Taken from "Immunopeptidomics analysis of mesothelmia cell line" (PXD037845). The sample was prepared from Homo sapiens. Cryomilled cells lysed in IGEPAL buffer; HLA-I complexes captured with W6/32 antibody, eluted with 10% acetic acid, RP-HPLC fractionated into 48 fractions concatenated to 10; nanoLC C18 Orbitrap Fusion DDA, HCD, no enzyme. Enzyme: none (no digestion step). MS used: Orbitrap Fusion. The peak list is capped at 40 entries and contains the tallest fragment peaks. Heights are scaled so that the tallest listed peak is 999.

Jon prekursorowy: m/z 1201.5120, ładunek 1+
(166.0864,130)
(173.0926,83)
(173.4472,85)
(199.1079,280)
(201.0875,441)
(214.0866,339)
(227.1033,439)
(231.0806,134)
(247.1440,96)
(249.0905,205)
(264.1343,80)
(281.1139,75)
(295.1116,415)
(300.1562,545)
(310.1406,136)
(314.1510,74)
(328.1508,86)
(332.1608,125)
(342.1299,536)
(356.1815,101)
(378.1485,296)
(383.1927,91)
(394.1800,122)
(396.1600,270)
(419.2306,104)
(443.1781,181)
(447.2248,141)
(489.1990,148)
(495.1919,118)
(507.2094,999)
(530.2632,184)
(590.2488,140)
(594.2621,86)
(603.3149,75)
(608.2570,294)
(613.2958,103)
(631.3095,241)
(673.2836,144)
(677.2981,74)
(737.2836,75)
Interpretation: AEVFM[+15.9949]TPEDF
Confidence: 0.99
Mods: oxidation on M5
Error: +3.2 ppm
Matched intensity: 65%
Backbone bonds with an ion: 7 of 9
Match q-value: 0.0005
Source protein: Calcium uptake protein 1, mitochondrial (MICU1, Q9BPX6)
Protein's organism: Homo sapiens
Stretches of unproven order: A1-E2, P7-E8
Assigned peaks: y1 at 166.09; a2 at 173.09; b2 at 201.09; y2 at 281.11; b3 at 300.16; internal TPE-H2O at 310.14; internal TPE at 328.15; internal PED at 342.13; internal FM[+15.9949]T-H2O at 378.15; internal VFM[+15.9949] at 394.18; internal FM[+15.9949]T at 396.16; a4 at 419.23; internal TPED at 443.18; b4 at 447.22; y4-H2O at 489.20; y4 at 507.21; b5-CH4SO at 530.26; y5-H2O at 590.25; b5 at 594.26; y5 at 608.26; b6-CH4SO at 631.31; b6-H2O at 677.30; y6-H2O at 737.28